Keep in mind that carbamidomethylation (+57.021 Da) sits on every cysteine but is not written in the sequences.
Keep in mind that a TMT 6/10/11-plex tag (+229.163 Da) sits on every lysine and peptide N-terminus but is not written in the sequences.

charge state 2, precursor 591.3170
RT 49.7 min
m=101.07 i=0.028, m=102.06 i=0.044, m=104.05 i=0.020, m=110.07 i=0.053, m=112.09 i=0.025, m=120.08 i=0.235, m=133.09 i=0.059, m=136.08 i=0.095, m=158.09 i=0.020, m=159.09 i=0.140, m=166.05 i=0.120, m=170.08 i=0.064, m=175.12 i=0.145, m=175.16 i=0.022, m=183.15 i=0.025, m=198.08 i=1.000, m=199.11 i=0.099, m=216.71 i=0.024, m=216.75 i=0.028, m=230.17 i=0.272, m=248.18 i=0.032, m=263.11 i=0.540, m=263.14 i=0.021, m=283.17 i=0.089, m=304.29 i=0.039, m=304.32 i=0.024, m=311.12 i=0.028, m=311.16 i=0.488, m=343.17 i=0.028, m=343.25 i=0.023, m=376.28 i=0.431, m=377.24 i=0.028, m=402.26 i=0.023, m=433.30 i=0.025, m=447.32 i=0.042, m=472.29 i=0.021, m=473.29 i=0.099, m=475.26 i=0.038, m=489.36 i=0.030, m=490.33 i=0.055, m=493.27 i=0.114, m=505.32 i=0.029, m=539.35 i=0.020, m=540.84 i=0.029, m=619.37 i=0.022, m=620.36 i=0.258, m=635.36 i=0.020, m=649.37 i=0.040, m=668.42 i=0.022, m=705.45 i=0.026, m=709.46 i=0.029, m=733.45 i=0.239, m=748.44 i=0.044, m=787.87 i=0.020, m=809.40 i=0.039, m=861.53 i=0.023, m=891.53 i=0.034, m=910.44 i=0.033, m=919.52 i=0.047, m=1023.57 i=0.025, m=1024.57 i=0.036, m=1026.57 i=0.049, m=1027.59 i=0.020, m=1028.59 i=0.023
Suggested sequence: TAAFIWPM[Oxidation]
Probability correct: 0.95
Modifications: oxidation on M8 | Elemental formula: C54[13C]4H85N10[15N]O13S | Theoretical neutral mass: 1180.6154 Da | Mass error: +3.5 ppm | Bonds covered: 6 of 7 | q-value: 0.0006 | Species: Rattus norvegicus | Measured neutral mass: 1180.619 Da | Peptide ends: one end was not made by the enzyme | Residues the ladder does not order: T1-A2
Peak labels: 102.06 y1-CH4SO | 104.05 Imm-M | 120.08 Imm-F | 159.09 Imm-W | 166.05 y1 | 199.11 y2-CH4SO | 230.17 cleaved tag | 263.11 y2 | 402.26 b2 | 473.29 b3 | 620.36 b4 | 705.45 a5 | 733.45 b5 | 891.53 a6 | 919.52 b6

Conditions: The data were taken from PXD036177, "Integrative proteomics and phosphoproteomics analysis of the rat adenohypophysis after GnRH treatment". This one is from Rattus norvegicus. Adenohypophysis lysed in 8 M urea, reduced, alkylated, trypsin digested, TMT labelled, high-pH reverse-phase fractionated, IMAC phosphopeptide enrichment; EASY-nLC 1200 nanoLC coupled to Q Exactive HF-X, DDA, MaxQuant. Conditions of this sample: material: adenohypophysis; multiplexed conditions: negative control and GnRH (gonadorelin) treated. Digest: trypsin. Fragmentation used: HCD.